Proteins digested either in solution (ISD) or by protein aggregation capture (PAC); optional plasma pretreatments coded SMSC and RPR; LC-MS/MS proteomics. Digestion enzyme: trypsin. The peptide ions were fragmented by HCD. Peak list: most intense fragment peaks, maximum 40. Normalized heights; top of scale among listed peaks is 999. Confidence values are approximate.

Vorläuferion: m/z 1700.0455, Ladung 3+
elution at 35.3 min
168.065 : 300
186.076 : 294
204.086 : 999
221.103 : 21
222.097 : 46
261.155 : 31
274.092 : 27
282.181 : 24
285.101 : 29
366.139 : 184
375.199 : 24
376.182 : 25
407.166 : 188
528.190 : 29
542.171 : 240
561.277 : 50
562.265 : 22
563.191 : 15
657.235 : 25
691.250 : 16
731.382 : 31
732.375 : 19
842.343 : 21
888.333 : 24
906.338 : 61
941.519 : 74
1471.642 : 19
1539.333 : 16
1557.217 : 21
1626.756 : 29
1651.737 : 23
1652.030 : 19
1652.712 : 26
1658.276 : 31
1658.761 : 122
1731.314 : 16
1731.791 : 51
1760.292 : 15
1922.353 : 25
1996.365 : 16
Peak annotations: no assignments
Leading candidate: no peptide assigned